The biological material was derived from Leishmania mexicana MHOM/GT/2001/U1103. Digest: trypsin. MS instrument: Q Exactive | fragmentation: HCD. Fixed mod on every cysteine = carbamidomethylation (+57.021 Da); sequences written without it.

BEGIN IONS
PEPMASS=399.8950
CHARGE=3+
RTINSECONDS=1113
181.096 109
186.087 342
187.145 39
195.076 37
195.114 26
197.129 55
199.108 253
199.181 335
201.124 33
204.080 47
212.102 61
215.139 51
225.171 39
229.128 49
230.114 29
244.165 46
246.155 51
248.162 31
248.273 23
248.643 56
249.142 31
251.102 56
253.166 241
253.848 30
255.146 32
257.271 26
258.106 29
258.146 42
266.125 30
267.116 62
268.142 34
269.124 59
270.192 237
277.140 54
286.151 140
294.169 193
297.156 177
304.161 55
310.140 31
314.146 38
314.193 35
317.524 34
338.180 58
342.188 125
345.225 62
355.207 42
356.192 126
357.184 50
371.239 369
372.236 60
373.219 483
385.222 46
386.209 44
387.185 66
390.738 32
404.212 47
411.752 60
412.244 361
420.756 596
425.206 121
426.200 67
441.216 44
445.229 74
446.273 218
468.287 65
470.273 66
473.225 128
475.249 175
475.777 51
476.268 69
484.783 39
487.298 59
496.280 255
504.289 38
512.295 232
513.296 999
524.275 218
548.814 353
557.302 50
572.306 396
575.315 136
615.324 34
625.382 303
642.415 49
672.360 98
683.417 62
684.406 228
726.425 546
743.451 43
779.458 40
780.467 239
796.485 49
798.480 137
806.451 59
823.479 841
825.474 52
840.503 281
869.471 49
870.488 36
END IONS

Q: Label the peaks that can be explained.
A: 373.219: y3, 642.415: y5, 743.451: y6, 372.236: y6++, 840.503: y7, 420.756: y7++, 484.783: y8++, 513.296: y9++, 548.814: y10++, 230.114: b3, 355.207: y3-H2O, 356.192: y3-NH3, 512.295: y4-NH3, 625.382: y5-NH3, 726.425: y6-NH3, 823.479: y7-NH3, 411.752: y7-H2O++, 412.244: y7-NH3++, 475.777: y8-H2O++, 476.268: y8-NH3++, 504.289: y9-H2O++, 212.102: b3-H2O, 181.096: internal PT-H2O, 186.087: internal GQ, 187.145: internal TL-CO, 197.129: internal TL-H2O, 199.108: internal PT, 215.139: internal TL, 270.192: internal LR, 371.239: internal TLR

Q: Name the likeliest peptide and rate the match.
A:
1. TAGQPTLRPTR - 0.99

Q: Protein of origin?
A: Cyclic nucleotide-binding domain-containing protein (LMXM_08_29_1040, E9ALW8), residues 297 to 307.